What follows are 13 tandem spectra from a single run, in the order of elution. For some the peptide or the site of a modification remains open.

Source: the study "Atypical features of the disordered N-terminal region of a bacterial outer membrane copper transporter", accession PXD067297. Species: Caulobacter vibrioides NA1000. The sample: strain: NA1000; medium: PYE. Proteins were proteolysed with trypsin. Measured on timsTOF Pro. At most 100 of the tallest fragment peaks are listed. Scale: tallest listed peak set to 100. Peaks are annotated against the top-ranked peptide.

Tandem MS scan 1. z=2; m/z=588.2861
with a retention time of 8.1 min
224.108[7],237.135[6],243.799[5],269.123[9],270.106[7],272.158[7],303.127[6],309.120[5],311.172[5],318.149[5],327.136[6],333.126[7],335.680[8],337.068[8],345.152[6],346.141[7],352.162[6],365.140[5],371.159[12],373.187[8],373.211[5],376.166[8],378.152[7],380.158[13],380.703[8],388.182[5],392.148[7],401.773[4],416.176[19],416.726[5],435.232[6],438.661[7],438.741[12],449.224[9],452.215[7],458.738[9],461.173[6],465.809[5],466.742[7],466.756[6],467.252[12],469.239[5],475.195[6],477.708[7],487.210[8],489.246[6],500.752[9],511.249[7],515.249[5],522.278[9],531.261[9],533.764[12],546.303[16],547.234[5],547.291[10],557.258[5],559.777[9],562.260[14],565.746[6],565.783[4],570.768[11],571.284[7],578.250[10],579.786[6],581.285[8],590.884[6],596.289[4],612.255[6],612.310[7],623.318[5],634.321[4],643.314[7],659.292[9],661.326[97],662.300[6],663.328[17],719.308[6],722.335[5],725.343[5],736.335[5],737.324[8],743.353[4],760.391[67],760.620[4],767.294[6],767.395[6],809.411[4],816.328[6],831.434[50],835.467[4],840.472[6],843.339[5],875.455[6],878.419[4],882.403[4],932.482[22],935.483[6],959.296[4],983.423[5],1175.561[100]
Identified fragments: {"y4": 546.303, "y5 +D": 661.326, "y6 +V": 760.391, "y6 2+": 380.703, "y7 +A": 831.434, "y8 +T": 932.482, "y8 2+": 466.742, "y9 2+ +E": 531.261, "y10 2+ +G": 559.777, "b5": 416.176, "b6 +V": 515.249, "b9 +DGE": 816.328, "y5-H2O": 643.314, "b4-H2O": 327.136, "b7-H2O": 612.255, "a5": 388.182, "precursor": 1175.561, "int. TAV": 272.158}
Best hit: GGETAVDGEK[+57.0215]R
Assignment confidence: 70%

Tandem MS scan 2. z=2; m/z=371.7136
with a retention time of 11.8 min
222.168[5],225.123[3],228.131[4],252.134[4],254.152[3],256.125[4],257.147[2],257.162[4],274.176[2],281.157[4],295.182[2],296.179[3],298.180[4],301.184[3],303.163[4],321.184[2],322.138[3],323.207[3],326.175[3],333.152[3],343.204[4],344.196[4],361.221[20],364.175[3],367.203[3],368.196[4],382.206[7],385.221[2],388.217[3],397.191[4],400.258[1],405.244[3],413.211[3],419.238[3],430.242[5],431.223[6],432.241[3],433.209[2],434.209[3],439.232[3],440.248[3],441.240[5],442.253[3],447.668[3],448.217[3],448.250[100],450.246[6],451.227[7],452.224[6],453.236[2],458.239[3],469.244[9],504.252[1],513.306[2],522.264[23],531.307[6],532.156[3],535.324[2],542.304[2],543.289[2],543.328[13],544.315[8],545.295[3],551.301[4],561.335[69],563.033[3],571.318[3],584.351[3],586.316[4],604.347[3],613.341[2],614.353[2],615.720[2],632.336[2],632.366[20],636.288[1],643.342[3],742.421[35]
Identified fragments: none
Best hit: no peptide assigned

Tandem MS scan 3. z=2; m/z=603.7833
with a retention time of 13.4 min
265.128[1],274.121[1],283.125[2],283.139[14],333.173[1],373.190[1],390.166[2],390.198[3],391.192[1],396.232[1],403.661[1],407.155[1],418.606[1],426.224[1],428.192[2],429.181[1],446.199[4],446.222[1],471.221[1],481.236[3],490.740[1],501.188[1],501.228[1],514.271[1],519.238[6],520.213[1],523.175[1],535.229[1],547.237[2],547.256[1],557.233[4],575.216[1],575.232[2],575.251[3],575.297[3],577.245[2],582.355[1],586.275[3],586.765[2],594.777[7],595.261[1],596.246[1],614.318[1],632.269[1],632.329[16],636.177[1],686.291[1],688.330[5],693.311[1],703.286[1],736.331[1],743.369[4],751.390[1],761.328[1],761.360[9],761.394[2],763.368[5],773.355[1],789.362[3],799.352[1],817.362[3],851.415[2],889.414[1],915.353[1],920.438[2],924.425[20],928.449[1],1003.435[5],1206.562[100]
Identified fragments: {"y3 +EGK": 333.173, "y4 +G": 390.198, "y5 +E": 519.238, "y6 +L": 632.329, "y7 +E": 761.360, "y8 +Y": 924.425, "b3 +N[-17.0265]GK": 283.139, "b4 +Y": 446.199, "b5 +E": 575.251, "b6 +L": 688.330, "b7 +E": 817.362, "b9 +GE": 1003.435, "y5-H2O": 501.228, "y6-H2O": 614.318, "y7-H2O": 743.369, "b3-H2O": 265.128, "b4-H2O": 428.192, "b4-NH3": 429.181, "b5-H2O": 557.233, "b7-H2O": 799.352, "precursor-H2O 2+": 594.777, "precursor-NH3 2+": 595.261, "precursor": 1206.562}
Best hit: N[-17.0265]GKYELEGEGK
Assignment confidence: 70%

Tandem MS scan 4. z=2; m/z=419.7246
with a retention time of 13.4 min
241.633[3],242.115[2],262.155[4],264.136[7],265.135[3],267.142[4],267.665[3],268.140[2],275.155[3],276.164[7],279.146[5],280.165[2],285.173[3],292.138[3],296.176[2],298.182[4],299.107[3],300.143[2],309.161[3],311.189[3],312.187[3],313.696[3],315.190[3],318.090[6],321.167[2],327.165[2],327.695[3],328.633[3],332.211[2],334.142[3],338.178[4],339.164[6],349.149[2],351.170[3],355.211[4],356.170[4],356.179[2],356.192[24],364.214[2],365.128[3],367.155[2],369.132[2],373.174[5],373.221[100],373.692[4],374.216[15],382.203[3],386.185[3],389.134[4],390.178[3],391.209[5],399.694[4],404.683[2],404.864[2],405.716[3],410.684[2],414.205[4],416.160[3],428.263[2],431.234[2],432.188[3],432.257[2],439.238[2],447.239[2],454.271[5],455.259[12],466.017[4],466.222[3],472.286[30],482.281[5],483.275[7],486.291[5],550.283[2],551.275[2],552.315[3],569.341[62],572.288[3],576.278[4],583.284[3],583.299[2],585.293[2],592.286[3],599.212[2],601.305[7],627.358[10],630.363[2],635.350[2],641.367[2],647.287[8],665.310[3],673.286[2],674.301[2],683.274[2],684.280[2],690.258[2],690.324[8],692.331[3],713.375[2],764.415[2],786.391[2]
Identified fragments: {"y2 +TR": 276.164, "y3 +P": 373.221, "y4 +V": 472.286, "y5 +P": 569.341, "y5 2+": 285.173, "y7 2+ +ET[-18.0106]": 391.209, "b4": 367.155, "b5 +V": 466.222, "y3-H2O": 355.211, "y3-NH3": 356.192, "y4-H2O": 454.271, "y4-NH3": 455.259, "y5-NH3": 552.315, "y6-NH3": 635.350, "y7-H2O 2+": 382.203, "b4-H2O": 349.149, "a3": 242.115, "a4": 339.164, "int. T[-18.0106]PV-H2O": 262.155, "int. T[-18.0106]PV": 280.165}
Best hit: GET[-18.0106]PVPTR
Assignment confidence: 70%
Could also be: GE[-18.0106]TPVPTR (15%)

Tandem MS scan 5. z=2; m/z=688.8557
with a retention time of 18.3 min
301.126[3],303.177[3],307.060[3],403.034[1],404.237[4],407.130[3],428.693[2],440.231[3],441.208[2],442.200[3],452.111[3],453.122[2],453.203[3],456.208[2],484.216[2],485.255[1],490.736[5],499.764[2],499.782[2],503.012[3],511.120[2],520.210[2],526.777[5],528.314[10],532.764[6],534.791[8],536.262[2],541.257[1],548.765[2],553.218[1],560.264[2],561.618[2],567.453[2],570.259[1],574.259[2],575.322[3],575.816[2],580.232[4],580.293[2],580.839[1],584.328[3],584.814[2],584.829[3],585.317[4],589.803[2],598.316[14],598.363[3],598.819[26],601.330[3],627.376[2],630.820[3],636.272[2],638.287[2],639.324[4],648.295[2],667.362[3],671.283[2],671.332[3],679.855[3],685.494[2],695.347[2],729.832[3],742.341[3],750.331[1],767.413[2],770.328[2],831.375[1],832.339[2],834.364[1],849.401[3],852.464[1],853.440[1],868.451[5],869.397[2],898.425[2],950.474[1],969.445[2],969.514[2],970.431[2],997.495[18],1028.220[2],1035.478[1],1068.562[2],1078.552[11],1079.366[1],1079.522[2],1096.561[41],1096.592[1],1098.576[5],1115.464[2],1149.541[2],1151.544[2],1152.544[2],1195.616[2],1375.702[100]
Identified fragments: {"y7": 849.401, "y10 +DGK": 1149.541, "y11 2+ +K": 639.324, "b5": 528.314, "b8 +PQD": 868.451, "b9 +E": 997.495, "b10 +V": 1096.561, "b11 +V": 1195.616, "b11 2+": 598.316, "y7-H2O": 831.375, "b9-NH3 2+": 490.736, "b10-H2O": 1078.552, "b10-NH3": 1079.522, "b11-NH3 2+": 589.803, "a10": 1068.562, "precursor-H2O 2+": 679.855}
Best hit: VKDGKPQDEVVY
Assignment confidence: 99%
Mods: none | Termini: one end was not made by the enzyme

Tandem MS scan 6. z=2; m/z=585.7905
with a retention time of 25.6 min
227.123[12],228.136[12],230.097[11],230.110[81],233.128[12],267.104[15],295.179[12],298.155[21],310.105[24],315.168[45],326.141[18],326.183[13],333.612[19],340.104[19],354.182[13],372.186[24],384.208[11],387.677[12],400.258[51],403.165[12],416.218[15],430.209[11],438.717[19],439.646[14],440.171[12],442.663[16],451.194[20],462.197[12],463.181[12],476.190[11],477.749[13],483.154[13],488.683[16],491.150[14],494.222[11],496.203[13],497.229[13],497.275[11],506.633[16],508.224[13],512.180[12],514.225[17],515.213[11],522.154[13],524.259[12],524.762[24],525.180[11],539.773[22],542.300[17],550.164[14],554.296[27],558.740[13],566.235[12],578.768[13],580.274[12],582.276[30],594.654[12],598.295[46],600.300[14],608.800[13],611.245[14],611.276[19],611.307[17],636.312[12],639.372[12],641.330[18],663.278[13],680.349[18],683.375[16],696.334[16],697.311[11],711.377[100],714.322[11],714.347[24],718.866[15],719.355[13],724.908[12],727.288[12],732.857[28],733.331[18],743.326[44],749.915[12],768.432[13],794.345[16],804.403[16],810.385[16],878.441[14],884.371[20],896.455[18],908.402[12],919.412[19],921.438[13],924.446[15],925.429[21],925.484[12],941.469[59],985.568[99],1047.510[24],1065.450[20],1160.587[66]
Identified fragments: {"y2 +PN": 230.110, "y8": 743.326, "b3 +VTN": 315.168, "b6 +IGG": 542.300, "b8 +DG": 714.347, "b10 +LN": 941.469, "y5-NH3": 497.229, "y6-H2O": 611.276, "b8-H2O": 696.334, "b8-NH3": 697.311, "b9-NH3": 810.385, "b10-NH3": 924.446}
Best hit: VTNIGGDGLNPN
Assignment confidence: 50%

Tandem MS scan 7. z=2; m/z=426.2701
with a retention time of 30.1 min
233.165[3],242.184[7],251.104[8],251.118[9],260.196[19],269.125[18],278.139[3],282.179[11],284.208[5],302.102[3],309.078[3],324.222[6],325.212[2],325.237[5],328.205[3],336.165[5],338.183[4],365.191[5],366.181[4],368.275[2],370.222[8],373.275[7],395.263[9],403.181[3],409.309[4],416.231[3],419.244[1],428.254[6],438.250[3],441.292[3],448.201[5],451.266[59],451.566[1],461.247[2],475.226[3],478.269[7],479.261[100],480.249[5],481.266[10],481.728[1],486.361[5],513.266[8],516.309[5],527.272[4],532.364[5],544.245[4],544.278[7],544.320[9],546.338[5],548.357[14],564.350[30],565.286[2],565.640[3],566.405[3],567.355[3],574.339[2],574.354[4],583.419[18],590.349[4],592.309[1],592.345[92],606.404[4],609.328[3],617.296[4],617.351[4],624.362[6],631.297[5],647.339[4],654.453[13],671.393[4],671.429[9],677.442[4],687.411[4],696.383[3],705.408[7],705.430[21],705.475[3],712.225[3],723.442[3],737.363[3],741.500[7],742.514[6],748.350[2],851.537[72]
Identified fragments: {"y2 +LK": 260.196, "y3 +L": 373.275, "y4 +L": 486.361, "y5 +P": 583.419, "y6 +A": 654.453, "b3 +QS[-18.0106]A": 269.125, "b4 +P": 366.181, "b5 +L": 479.261, "b6 +L": 592.345, "b7 +L": 705.430, "y2-H2O": 242.184, "y7-H2O": 705.475, "b3-H2O": 251.118, "b5-H2O": 461.247, "b6-H2O": 574.339, "b7-H2O": 687.411, "a4": 338.183, "a5": 451.266, "a6": 564.350, "precursor": 851.537, "int. APL": 282.179, "int. APLL": 395.263}
Best hit: QS[-18.0106]APLLLK
Assignment confidence: 90%
Mods: dehydration on S2

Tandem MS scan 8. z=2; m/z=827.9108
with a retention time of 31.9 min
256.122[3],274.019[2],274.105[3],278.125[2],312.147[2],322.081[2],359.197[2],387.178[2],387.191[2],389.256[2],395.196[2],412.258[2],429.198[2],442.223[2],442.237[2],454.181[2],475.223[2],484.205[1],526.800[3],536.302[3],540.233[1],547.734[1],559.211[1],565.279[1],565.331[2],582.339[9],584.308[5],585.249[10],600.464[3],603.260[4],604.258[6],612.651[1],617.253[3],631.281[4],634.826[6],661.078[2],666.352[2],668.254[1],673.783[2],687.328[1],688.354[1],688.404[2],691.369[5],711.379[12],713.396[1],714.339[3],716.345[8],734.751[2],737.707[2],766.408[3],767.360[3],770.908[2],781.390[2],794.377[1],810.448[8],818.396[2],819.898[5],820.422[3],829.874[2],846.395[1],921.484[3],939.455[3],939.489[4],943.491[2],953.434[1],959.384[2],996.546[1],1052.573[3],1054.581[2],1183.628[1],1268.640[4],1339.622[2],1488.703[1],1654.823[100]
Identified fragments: {"y5": 582.339, "y6 +E": 711.379, "y7 +V": 810.448, "y8 +E": 939.489, "y9 +I": 1052.573, "y11 +SE": 1268.640, "y11 2+": 634.826, "y12 2+ +L": 691.369, "b3 +DTG": 274.105, "b4 +L": 387.191, "b6 +SE": 603.260, "b7 +I": 716.345, "y8-H2O": 921.484, "b6-H2O": 585.249, "a7": 688.354, "precursor": 1654.823}
Best hit: DTGLSEIEVEH[+57.0215]AGLK
Assignment confidence: 35%

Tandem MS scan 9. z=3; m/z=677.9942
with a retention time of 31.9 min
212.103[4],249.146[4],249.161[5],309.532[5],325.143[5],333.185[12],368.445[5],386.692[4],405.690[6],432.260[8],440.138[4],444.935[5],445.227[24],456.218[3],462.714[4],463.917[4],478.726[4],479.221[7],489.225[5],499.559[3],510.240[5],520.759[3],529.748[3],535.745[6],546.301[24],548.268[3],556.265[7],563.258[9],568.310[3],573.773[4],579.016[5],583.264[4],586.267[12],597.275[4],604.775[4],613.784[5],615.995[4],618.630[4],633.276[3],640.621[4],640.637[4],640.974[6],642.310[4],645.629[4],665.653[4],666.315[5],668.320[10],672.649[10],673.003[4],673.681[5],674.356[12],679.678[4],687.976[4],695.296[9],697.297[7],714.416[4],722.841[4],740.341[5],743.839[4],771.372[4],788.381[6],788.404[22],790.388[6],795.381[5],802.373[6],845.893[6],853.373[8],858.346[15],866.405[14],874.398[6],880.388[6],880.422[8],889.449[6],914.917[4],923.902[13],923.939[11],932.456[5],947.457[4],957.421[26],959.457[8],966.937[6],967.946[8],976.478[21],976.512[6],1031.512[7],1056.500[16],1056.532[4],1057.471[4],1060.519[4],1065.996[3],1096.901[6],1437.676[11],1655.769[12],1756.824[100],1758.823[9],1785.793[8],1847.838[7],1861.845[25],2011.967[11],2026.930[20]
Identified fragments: {"y3 +ASR": 333.185, "y4 +V": 432.260, "y5 +N": 546.301, "y6 +Q": 674.356, "y7 +N": 788.404, "y8 +T": 889.449, "y8 2+": 445.227, "y9 +S": 976.478, "y14 2+": 795.381, "y17 +NGS": 1847.838, "b7": 695.296, "b8 +Y": 858.346, "b9 +V": 957.421, "b10 +V": 1056.500, "y7-NH3": 771.372, "y9-NH3": 959.457, "int. NQNV": 456.218}
Best hit: LANGSIDYVVSTNQNVASR with an aluminium ion in place of three protons (+23.958 Da); the site is not settled
Assignment confidence: 90%

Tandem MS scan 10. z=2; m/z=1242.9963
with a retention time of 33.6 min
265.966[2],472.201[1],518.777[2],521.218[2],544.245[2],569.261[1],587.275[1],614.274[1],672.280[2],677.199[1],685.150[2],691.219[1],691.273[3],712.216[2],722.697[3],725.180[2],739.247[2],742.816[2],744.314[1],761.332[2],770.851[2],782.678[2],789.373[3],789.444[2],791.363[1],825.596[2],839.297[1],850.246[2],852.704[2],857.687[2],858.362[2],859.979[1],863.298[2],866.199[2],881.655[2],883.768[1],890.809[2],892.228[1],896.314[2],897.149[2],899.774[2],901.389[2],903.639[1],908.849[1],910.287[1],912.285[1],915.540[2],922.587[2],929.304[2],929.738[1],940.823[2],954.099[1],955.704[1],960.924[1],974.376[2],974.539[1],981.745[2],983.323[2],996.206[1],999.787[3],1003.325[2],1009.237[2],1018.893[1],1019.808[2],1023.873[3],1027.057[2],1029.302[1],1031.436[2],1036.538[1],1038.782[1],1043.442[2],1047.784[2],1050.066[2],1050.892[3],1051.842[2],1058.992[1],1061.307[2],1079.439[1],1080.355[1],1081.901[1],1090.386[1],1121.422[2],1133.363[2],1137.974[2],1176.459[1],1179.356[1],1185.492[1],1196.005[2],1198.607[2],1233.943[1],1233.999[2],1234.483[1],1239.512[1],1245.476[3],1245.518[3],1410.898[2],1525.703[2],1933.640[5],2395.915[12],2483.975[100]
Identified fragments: {"y6": 691.273, "y12": 1239.512, "b5": 472.201, "b7 +AA": 614.274, "b13": 1245.518, "y24-NH3": 2395.915, "precursor-NH3 2+": 1233.999}
Best hit: AAEAEAAQDMAEGGAGSFEGDHYEA as its M+1 isotope
Assignment confidence: 40%
Could also be: AAEAEAAQ[+0.9840]DMAEGGAGSFEGDHYEA (5%)

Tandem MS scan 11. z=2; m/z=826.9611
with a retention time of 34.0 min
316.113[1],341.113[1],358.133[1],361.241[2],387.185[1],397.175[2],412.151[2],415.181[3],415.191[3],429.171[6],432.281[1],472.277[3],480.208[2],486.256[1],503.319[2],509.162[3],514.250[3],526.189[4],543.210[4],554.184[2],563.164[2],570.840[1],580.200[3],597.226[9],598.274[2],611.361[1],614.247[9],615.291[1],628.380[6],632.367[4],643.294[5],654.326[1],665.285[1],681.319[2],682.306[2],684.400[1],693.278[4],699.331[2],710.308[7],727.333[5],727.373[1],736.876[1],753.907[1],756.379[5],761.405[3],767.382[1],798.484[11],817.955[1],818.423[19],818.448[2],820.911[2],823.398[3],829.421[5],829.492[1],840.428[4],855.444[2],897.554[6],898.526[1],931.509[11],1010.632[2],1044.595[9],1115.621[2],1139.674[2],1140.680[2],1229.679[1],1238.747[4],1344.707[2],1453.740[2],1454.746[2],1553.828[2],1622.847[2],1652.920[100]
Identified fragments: {"y4": 472.277, "y5 +R": 628.380, "y7 +GI": 798.484, "y8 +V": 897.554, "y9 +I": 1010.632, "y10 +E": 1139.674, "y11 +V": 1238.747, "y12 2+ +E": 684.400, "b4": 415.181, "b5 +V": 514.250, "b6 +E": 643.294, "b7 +I": 756.379, "b8 +V": 855.444, "b14 2+": 753.907, "b4-H2O": 397.175, "a4": 387.185, "a5": 486.256, "precursor-H2O 2+": 817.955, "precursor-NH3 2+": 818.448, "precursor": 1652.920, "y10 iso1": 1140.680}
Best hit: VGEEVEIVGIRPVQ[+0.9840]K
Assignment confidence: 90%
Mods: deamidation on Q14

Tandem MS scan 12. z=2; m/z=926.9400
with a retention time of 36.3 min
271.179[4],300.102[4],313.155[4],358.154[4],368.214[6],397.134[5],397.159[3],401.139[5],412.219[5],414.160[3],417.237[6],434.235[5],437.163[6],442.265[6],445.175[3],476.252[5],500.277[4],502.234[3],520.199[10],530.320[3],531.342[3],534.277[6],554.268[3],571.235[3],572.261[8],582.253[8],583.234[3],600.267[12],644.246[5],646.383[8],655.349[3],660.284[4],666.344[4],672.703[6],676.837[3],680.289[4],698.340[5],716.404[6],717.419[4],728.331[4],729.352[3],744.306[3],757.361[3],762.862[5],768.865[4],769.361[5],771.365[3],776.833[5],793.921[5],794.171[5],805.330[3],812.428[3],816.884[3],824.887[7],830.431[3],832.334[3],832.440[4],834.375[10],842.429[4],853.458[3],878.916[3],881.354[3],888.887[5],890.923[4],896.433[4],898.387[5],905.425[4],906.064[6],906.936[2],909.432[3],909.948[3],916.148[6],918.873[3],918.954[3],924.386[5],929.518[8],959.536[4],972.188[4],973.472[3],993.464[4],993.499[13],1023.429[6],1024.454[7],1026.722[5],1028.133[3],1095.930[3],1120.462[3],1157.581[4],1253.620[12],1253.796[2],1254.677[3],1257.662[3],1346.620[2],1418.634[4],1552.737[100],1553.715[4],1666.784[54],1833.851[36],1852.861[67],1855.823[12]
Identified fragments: {"y4": 530.320, "y6 +AD": 716.404, "y7 +N": 830.431, "y8 +Y": 993.499, "y10 +PY": 1253.620, "y12 2+ +DS": 728.331, "y13 +P": 1552.737, "y14 +N": 1666.784, "b6": 600.267, "b9 +PYY": 1023.429, "y7-H2O": 812.428, "y14-H2O 2+": 824.887, "b6-H2O": 582.253, "b6-NH3": 583.234, "b7-NH3": 680.289, "b10-NH3": 1120.462, "b13-H2O": 1418.634, "int. NPDS": 414.160}
Best hit: SVNPDSPYYNADLLER
Assignment confidence: 99%
Mods: none | Termini: one end was not made by the enzyme

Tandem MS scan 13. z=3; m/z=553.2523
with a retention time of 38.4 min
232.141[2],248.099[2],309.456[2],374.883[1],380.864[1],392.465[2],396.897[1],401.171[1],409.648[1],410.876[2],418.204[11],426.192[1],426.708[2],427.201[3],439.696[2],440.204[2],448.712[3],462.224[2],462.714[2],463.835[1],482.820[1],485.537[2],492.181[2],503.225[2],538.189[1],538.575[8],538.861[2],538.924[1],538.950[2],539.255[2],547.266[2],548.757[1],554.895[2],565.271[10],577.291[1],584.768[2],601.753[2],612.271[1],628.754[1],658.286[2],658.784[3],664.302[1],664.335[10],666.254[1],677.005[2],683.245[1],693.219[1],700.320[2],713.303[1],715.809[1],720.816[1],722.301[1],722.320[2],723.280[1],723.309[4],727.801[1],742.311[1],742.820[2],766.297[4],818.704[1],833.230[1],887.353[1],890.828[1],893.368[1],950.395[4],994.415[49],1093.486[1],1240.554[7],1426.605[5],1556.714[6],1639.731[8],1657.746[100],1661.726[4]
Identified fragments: {"y2 +GR": 232.141, "y4 +GE": 418.204, "y5 +F": 565.271, "y6 +V": 664.335, "y12 2+": 658.286, "y13 2+ +Q": 722.320, "y14 +L": 1556.714, "b7": 766.297, "b9 +ID": 994.415, "b10 +V": 1093.486, "b11 +F": 1240.554, "b13 +GE": 1426.605, "y4-NH3": 401.171, "y5-H2O": 547.266, "y13-H2O 2+": 713.303, "precursor": 1657.746, "y12 2+ iso1": 658.784}
Best hit: TLQNAEAIDVFGEGR plus a calcium ion in place of two protons (+37.947 Da), site not determined
Assignment confidence: 90%